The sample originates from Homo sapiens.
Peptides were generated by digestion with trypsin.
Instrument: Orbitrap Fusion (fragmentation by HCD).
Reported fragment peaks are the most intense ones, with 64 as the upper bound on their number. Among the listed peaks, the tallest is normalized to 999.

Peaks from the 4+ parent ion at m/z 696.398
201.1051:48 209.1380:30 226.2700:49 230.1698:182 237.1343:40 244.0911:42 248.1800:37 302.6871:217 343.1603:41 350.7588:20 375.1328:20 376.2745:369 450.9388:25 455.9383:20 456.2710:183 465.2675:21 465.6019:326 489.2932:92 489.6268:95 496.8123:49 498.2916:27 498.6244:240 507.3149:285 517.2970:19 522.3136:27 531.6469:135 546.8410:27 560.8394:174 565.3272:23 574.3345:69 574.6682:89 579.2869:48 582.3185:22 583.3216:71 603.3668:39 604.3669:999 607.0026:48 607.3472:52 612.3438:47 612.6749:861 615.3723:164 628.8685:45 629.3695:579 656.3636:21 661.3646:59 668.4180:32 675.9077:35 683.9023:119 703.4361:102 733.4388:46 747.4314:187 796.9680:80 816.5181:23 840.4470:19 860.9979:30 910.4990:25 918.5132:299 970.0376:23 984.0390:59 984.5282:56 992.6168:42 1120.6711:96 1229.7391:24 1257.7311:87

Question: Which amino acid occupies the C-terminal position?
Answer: Lysine (K).

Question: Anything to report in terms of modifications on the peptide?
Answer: Yes; a TMT 6/10/11-plex tag on the N-terminus, a TMT 6/10/11-plex tag on K1 and a TMT 6/10/11-plex tag on K17.

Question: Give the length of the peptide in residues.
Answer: Number of residues: 17.

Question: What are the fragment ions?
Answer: 376.2745 (y1 +K[+229.1629]) | 507.3149 (y2 +M) | 604.3669 (y3 +P) | 302.6871 (y3^2) | 703.4361 (y4 +V) | 816.5181 (y5 +L) | 350.7588 (b2^2 +[+229.1629]-K[+229.1629]L) | 992.6168 (b4 +YE) | 496.8123 (b4^2) | 1120.6711 (b5 +Q) | 560.8394 (b5^2) | 1257.7311 (b6 +H) | 629.3695 (b6^2) | 465.6019 (b7^3 +H) | 747.4314 (b8^2 +V) | 498.6244 (b8^3) | 796.9680 (b9^2 +V) | 531.6469 (b9^3) | 860.9979 (b10^2 +Q) | 574.3345 (b10^3) | 918.5132 (b11^2 +D) | 612.6749 (b11^3) | 1229.7391 (a6) | 209.1380 (internal HV-CO) | 237.1343 (internal HV) | 244.0911 (internal QD) | 343.1603 (internal VQD) | 375.1328 (internal QDM) | 230.1698 (intact tag) | 574.6682 (b10^3 M+1)

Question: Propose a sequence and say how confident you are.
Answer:
1) [+229.1629]-K[+229.1629]LYEQHHVVQDMLVPMK[+229.1629] (confidence 99%)

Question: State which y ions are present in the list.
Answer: y1, y2, y3, y4 and y5.

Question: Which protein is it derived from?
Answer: Delta(24)-sterol reductase (DHCR24, Q15392), residues 376 to 392.